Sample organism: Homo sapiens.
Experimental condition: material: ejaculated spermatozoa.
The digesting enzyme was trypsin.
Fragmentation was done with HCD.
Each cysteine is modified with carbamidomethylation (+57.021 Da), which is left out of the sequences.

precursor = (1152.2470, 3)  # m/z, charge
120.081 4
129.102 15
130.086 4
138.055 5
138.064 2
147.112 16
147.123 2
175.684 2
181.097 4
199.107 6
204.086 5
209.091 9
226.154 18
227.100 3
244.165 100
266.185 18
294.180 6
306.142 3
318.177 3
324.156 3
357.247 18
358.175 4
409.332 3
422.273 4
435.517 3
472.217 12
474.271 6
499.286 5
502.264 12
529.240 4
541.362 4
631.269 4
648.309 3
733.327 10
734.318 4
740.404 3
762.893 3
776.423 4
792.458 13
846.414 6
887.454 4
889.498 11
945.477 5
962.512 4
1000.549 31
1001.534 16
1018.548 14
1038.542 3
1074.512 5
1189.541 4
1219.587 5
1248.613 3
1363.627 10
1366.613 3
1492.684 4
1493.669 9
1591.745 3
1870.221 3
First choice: EPPPVKQELPPYNGFGLVEDSAQNCFALIPK - very likely, 90%
Monoisotopic mass: 3453.7279 Da; Precursor error: -2.5 ppm; Explained intensity: 69%; Bond coverage: 12 of 30; Measured neutral mass: 3453.719 Da; Order not shown by the fragments: E1-P2, P4-Q7, E8-L9, P10-L17, E19-D20, S21-Q23, N24-F26, A27-L28
Annotated peaks:
* 244.165 = y2
* 1000.549 = b9-H2O
* 226.154 = y2-H2O
* 357.247 = y3
* 147.112 = y1
* 1001.534 = b9-NH3
* 129.102 = y1-H2O
* 1018.548 = b9
* 502.264 = b5-H2O
* 472.217 = int(PPYN)
* 209.091 = b2-H2O
* 294.180 = int(PPV)
* 199.107 = a2
* 945.477 = y8-NH3
* 499.286 = int(KQEL)
* 529.240 = int(PPYNG)
* 422.273 = int(PPVK)
* 1492.684 = y13
* 358.175 = int(PPY)
* 887.454 = b8-H2O
* 120.081 = imm F
* 962.512 = y8
* 776.423 = b7
* 541.362 = y5
* 130.086 = y1-NH3
* 324.156 = b3
* 1591.745 = y14
* 306.142 = b3-H2O
* 1248.613 = y11
* 227.100 = b2
* 318.177 = int(FGL)